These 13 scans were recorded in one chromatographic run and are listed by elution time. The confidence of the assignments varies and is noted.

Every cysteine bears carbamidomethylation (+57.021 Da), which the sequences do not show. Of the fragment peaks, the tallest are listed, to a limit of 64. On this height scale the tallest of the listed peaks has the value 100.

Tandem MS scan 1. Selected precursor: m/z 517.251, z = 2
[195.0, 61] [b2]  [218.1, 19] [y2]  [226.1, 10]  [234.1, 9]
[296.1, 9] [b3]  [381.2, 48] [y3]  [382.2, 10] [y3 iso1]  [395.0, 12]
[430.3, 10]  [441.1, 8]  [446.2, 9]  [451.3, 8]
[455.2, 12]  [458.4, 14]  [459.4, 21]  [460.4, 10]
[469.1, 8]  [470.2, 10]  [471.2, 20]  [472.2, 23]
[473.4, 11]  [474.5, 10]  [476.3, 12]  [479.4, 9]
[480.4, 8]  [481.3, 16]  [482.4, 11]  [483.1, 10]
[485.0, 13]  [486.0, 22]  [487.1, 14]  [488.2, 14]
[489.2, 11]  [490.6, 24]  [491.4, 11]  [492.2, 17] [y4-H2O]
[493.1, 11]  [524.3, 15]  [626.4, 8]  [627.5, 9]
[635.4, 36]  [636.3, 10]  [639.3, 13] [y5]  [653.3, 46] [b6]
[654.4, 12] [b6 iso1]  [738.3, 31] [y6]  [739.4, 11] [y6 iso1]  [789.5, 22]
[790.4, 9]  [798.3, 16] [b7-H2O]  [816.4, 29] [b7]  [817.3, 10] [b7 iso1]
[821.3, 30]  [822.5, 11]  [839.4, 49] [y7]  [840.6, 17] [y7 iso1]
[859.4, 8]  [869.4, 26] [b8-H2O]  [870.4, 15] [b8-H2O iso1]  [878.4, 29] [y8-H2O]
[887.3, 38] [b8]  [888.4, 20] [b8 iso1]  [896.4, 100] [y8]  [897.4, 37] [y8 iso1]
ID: HGTVEEYAK, 0.99
Calculated mass: 1032.4876 Da
Order not shown by the fragments: none

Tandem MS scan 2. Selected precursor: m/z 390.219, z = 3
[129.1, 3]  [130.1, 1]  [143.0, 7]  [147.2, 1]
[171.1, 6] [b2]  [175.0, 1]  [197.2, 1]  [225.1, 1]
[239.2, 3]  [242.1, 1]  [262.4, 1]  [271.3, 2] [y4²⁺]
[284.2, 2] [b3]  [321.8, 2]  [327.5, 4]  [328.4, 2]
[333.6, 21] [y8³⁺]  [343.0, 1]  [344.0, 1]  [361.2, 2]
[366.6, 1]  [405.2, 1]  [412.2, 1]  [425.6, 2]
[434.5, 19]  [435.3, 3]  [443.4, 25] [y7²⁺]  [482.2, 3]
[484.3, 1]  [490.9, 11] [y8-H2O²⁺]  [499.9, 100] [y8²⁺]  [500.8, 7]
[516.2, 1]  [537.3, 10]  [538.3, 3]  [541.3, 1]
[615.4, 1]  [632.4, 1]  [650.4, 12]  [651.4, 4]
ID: GLLQTDHTKR, 0.98
Calculated mass: 1167.6360 Da
Order not shown by the fragments: G1-L2, Q4-D6, H7-R10

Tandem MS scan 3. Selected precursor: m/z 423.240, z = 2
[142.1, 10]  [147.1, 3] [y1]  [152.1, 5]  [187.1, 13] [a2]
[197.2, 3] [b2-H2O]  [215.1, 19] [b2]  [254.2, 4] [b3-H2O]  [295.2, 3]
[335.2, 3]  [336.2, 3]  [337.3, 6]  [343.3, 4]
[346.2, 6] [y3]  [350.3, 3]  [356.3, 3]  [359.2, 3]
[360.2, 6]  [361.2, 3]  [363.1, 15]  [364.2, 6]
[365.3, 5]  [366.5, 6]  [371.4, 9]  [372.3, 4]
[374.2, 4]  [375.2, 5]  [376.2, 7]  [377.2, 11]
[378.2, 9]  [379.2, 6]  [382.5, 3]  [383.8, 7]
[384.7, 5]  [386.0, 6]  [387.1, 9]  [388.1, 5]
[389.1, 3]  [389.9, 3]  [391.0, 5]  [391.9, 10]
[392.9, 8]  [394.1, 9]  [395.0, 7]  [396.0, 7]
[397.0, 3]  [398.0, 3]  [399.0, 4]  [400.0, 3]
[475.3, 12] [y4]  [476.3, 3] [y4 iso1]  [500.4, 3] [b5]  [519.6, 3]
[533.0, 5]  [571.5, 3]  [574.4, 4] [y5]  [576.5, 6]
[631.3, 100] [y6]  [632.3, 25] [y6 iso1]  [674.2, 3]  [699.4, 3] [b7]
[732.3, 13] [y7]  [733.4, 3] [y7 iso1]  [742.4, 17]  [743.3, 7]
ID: LTGVEAQK, 0.99
Calculated mass: 844.4654 Da
Order not shown by the fragments: A6-Q7

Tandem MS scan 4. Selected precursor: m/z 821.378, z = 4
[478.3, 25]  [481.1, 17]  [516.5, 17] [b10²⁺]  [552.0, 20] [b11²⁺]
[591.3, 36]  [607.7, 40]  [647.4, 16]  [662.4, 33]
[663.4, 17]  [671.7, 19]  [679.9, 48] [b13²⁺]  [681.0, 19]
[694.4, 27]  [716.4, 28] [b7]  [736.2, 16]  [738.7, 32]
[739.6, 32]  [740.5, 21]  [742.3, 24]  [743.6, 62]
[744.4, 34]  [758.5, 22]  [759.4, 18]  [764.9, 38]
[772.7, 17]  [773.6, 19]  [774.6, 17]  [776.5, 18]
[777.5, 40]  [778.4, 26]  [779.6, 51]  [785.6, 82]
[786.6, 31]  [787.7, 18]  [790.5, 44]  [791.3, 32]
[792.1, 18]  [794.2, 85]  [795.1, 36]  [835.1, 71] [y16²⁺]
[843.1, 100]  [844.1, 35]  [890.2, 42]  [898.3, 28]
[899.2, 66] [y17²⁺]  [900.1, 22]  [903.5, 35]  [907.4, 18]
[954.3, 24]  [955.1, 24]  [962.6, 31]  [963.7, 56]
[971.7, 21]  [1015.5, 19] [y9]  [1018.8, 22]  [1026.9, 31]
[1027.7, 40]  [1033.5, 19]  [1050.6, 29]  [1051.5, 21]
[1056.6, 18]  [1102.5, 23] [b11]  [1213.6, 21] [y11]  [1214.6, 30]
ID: MFAHGGDPM[+15.9949]AAQQQQPGVMAPTSGQPHQFSK, 0.70; or M[+15.9949]FAHGGDPMAAQQQQPGVMAPTSGQPHQFSK, 0.15; or MFAHGGDPMAAQQQQPGVM[+15.9949]APTSGQPHQFSK, 0.05
The doubt is over which residue is modified.

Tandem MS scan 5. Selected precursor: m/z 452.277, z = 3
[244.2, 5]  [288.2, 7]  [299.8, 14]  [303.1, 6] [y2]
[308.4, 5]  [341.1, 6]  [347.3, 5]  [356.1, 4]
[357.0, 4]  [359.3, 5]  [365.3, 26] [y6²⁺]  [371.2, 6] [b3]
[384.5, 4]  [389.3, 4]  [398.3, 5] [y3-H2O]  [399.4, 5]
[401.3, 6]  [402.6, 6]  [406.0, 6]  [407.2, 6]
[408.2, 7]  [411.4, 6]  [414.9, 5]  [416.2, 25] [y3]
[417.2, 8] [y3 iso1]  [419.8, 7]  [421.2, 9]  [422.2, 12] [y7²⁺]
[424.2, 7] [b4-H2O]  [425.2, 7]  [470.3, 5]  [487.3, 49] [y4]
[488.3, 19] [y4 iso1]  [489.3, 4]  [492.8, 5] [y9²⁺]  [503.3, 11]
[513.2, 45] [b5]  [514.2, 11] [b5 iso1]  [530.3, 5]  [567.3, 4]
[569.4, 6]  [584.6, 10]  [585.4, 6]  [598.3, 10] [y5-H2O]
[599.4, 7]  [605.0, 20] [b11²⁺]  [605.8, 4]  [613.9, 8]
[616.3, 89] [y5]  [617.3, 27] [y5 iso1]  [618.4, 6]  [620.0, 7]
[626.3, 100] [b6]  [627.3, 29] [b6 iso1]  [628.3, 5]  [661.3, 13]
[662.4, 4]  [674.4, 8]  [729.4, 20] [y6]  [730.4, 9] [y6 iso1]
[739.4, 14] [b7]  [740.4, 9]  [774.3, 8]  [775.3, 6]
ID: RVDAALIEAIRK, 0.99
Calculated mass: 1353.8092 Da
Order not shown by the fragments: R1-D3

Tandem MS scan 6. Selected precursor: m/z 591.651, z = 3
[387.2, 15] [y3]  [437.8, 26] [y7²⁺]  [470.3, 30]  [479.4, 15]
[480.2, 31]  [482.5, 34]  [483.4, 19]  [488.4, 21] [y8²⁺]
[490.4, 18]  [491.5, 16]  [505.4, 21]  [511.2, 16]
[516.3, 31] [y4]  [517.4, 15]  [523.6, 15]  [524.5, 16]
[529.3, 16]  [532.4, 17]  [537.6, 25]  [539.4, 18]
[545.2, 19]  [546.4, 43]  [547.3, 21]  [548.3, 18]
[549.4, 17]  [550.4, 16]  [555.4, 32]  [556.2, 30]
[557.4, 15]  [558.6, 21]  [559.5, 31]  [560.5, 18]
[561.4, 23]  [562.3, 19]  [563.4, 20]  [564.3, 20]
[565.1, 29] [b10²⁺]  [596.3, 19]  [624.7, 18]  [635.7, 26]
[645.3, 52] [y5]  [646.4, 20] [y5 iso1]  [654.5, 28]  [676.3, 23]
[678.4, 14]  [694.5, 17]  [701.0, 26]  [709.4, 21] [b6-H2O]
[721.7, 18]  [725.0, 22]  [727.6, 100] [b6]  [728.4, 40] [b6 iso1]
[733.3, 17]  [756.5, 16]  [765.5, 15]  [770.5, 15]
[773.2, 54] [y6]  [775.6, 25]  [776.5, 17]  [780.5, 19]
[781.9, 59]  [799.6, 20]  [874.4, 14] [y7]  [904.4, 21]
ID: ELKDQLATTQEELVR, 0.99
Calculated mass: 1771.9316 Da
Order not shown by the fragments: E1-L6, L13-R15

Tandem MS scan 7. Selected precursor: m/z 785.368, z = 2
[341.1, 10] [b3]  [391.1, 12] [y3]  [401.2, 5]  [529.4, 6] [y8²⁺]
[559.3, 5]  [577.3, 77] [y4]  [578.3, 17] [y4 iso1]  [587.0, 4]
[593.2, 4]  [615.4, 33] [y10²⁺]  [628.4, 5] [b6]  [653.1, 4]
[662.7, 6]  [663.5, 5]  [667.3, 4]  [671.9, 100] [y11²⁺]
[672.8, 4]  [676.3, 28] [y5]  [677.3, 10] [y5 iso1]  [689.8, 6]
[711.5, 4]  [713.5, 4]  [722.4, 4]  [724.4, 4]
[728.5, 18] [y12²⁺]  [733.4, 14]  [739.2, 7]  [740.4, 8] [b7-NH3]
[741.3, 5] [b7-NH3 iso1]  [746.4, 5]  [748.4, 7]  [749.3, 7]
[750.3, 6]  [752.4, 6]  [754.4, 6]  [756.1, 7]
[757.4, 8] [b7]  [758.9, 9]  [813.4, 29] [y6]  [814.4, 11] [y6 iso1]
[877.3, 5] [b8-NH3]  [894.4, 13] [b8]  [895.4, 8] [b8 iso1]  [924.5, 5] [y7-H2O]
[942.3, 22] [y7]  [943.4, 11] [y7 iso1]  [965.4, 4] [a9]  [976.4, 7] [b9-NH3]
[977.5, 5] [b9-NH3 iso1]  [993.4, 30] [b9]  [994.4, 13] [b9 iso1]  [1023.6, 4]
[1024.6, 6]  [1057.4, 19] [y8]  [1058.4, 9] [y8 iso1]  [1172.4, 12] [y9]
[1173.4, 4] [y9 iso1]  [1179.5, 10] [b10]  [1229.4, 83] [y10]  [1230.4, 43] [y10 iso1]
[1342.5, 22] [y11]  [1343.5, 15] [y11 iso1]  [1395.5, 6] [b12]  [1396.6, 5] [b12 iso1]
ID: NLIGDDEHVWTDR, 0.99
Calculated mass: 1568.7219 Da
Order not shown by the fragments: T11-D12

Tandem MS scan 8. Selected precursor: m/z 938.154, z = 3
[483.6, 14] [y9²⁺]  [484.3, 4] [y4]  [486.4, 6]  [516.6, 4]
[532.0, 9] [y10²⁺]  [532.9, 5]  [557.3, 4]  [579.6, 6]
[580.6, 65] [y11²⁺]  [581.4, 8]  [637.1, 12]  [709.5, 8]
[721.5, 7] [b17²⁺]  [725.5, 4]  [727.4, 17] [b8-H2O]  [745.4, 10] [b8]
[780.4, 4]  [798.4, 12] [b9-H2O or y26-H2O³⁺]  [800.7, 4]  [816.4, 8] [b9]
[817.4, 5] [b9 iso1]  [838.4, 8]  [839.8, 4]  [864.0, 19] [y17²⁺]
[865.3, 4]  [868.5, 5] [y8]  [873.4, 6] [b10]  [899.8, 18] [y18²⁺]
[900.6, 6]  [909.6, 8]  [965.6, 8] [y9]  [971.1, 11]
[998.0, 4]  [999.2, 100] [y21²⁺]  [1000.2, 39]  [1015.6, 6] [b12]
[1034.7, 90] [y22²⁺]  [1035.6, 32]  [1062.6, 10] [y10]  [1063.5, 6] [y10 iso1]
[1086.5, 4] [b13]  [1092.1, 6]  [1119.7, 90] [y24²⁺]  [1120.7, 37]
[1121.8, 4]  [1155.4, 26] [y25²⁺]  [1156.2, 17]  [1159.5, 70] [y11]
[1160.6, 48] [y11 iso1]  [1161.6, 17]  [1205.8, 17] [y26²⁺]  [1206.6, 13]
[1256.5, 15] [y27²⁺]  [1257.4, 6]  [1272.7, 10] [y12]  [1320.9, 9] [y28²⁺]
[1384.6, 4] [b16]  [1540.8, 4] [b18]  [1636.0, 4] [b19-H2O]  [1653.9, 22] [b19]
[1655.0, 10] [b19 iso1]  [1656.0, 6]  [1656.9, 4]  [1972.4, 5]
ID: ATETTAGIAGAAAGQLGVLPPPPGTEEHAK, 0.99
Calculated mass: 2811.4403 Da
Order not shown by the fragments: A1-T2, G7-I8, G14-L16, P23-E26, E27-K30

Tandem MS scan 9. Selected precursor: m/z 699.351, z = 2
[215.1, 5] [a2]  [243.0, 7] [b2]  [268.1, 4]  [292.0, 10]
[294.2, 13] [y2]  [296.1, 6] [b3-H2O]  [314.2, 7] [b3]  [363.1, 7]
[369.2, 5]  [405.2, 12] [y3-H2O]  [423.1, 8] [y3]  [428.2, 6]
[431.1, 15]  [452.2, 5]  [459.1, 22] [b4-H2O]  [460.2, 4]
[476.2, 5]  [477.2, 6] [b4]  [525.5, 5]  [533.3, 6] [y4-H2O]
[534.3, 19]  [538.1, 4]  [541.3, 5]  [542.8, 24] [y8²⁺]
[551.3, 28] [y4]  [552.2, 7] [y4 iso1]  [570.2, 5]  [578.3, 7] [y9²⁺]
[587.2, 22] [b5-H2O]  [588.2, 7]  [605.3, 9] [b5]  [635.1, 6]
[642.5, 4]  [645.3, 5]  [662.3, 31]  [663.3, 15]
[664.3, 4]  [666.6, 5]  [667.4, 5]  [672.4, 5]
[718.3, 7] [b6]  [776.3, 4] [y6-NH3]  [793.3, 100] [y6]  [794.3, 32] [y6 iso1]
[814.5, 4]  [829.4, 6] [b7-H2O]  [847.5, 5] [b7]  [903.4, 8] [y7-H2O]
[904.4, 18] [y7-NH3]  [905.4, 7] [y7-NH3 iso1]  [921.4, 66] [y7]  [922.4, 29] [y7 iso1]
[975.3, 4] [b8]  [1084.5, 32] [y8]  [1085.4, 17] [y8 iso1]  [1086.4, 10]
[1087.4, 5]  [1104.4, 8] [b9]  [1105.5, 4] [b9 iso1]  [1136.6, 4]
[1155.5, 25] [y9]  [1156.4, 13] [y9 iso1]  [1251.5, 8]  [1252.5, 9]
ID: ELAYQIEQEFK, 0.99
Calculated mass: 1396.6874 Da
Order not shown by the fragments: E1-L2, F10-K11

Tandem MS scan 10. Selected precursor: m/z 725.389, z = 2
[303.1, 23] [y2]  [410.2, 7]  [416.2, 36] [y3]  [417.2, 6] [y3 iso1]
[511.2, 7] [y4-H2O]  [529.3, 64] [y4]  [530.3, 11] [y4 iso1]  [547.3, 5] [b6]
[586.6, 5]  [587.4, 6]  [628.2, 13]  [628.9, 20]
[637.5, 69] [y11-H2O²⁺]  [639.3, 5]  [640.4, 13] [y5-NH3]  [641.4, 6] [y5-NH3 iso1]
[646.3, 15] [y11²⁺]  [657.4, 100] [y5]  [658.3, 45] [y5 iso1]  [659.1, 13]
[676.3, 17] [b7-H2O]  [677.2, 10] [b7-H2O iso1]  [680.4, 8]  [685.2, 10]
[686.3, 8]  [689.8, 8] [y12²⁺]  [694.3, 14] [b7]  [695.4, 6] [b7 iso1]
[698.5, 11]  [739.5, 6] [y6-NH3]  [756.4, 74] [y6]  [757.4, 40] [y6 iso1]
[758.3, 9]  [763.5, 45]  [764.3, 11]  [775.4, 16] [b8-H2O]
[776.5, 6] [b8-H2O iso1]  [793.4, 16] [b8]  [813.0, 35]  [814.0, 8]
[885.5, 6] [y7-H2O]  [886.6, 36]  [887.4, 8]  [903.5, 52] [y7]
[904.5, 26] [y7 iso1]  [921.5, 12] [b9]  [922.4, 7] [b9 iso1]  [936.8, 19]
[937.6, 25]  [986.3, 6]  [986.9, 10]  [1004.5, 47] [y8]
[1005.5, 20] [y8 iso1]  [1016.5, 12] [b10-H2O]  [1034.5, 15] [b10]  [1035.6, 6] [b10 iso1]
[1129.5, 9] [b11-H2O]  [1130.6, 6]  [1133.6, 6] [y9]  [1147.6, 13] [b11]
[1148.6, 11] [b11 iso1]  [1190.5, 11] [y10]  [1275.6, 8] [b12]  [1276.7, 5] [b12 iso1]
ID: ASTGETFVQLLQR, 0.99
Calculated mass: 1448.7623 Da
Order not shown by the fragments: none

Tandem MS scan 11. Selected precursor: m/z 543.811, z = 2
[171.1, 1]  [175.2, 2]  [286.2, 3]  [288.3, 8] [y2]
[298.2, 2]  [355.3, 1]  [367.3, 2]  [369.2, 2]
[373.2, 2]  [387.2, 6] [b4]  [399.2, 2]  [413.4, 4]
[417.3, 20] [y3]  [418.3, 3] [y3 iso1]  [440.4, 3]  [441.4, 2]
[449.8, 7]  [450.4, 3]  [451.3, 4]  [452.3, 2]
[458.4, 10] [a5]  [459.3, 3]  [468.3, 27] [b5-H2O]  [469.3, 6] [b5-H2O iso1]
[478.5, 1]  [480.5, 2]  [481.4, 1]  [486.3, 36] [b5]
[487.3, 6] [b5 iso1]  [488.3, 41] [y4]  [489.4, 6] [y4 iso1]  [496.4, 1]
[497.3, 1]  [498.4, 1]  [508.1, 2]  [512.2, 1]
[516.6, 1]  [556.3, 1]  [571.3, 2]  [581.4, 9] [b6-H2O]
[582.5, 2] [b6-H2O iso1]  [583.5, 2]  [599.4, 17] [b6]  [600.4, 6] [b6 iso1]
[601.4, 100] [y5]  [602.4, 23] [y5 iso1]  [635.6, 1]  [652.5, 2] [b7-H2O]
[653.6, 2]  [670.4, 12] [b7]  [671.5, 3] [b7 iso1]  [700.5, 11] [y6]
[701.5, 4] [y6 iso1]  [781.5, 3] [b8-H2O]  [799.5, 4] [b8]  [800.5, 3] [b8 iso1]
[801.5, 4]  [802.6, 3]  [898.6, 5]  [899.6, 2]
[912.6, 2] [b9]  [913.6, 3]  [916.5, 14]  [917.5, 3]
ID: SLADVLAELR, 0.99
Calculated mass: 1085.6081 Da
Order not shown by the fragments: S1-D4

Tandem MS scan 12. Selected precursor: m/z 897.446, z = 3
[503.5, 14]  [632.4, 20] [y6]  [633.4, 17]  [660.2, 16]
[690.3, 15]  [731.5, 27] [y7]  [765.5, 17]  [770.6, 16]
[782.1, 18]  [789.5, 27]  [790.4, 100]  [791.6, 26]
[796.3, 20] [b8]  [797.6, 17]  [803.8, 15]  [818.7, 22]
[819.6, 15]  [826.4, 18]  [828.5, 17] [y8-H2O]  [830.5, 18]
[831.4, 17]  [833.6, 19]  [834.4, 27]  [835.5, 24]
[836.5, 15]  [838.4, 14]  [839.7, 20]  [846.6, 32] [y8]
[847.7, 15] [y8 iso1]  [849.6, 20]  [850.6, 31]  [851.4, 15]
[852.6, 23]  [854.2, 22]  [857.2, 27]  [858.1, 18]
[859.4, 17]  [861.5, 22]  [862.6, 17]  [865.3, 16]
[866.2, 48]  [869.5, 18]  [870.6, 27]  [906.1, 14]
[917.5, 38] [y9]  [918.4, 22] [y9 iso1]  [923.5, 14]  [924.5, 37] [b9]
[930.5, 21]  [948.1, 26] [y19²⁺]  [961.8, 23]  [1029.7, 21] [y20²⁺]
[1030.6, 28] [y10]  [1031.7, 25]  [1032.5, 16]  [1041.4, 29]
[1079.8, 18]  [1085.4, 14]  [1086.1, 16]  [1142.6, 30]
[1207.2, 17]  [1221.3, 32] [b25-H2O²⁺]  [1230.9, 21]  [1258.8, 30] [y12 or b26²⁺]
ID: AMSSGQAYQPAGAVLNNLADVEGTLGR, 0.90
Calculated mass: 2689.3130 Da
Order not shown by the fragments: A1-A7, P10-N17, E22-R27

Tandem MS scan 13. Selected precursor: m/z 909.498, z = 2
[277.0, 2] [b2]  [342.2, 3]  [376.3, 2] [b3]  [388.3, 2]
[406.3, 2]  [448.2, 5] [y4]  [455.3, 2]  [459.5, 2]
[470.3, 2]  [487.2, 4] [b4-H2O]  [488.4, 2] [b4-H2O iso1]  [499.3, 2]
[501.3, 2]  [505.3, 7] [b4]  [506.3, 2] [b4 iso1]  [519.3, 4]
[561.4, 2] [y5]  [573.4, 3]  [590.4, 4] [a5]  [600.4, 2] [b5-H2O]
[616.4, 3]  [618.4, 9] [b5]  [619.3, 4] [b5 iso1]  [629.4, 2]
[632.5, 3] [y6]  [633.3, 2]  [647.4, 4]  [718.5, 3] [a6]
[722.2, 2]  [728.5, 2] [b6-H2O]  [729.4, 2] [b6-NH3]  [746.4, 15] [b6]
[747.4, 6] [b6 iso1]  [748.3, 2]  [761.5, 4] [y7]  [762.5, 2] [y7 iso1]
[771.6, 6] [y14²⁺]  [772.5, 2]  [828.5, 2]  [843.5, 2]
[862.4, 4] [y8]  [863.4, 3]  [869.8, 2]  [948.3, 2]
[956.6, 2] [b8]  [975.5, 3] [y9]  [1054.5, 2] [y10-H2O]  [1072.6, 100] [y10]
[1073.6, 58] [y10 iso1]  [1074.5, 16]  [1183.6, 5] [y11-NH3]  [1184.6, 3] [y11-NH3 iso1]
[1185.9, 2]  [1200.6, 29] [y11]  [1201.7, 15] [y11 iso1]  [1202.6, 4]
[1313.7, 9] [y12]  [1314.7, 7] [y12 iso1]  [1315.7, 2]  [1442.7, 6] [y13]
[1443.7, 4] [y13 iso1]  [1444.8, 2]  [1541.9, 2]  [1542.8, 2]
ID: YLVELQPLTEAITEAK, 0.99
Calculated mass: 1816.9822 Da
Order not shown by the fragments: Y1-L2, T13-K16

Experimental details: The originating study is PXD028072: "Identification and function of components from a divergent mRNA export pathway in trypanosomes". The biological source of the sample is Trypanosoma cruzi Dm28c. Sample conditions: strain: Dm28c; treatment: pull-down bait TcSub2. enzyme=trypsin. Acquired on LTQ Orbitrap XL ETD. Expect fragment mass errors of up to 0.5 m/z.